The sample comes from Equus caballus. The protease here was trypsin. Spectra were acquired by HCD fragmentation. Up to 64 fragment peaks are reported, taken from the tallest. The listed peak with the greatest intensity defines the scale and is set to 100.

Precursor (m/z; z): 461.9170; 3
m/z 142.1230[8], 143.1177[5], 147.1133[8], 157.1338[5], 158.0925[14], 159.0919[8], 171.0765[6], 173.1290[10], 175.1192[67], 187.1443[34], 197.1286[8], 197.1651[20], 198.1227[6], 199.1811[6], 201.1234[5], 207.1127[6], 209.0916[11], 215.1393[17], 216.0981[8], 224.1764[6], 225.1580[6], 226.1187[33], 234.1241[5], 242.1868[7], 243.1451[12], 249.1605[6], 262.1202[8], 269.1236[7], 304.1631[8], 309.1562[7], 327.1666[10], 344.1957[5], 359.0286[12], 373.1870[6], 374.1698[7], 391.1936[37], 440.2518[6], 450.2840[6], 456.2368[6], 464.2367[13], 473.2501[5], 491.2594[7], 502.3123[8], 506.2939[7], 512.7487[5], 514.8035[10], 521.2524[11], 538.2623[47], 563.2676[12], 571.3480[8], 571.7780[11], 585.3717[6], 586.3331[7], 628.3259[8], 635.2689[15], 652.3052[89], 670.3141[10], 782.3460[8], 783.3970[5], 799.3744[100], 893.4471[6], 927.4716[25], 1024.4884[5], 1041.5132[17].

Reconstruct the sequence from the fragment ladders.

Precursor record: m/z 461.9170 | charge 3+ | neutral mass 1382.729 Da.

In the y series, reading runs from the C-terminus and begins at water plus a proton (19.018):
y1 175.1192: +156.1014 = R
y2 304.1631: +129.0439 = E
y3 391.1936: +87.0305 = S
y4 538.2623: +147.0687 = F
y5 652.3052: +114.0429 = N
y6 799.3744: +147.0692 = F
y7 927.4716: +128.0972 = K
y8 1041.5132: +114.0416 = N
Remaining mass between the last y ion and MH+: 342.22 = residues not identified by this step

b series, read from the N-terminus, beginning at a proton (1.007):
b2 242.1868: +241.1795 = a gap that could be K + L/I
b 585.3717: +343.1849 = residues not identified by this step

From b 242.1868, y 1041.5132 and the neutral mass: 101.04 = T

From these steps alone: <gap 241.1795>TNKFNFSER.

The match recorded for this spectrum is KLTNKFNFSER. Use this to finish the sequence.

Gap 241.1795 -> KL (241.179)
The peptide's calculated mass is 1382.731 Da.

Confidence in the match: firm, 99%
Marked peaks:
y1-17 158.0925
y1 175.1192
int(LT-28) 187.1443
int(LT-18) 197.1286
int(LT) 215.1393
int(TN) 216.0981
b2-18 224.1764
b2-17 225.1580
int(FN-28) 234.1241
b2 242.1868
int(NK) 243.1451
int(FN) 262.1202
y2 304.1631
int(TNK) 344.1957
y3-18 373.1870
y3-17 374.1698
y3 391.1936
b4-17 440.2518
y7^2+ 464.2367
int(TNKF) 491.2594
y8-17^2+ 512.7487
y4 538.2623
y9-17^2+ 563.2676
y9^2+ 571.7780
b5 585.3717
y10^2+ 628.3259
y5 652.3052
y6-17 782.3460
y6 799.3744
y7 927.4716
y8-17 1024.4884
y8 1041.5132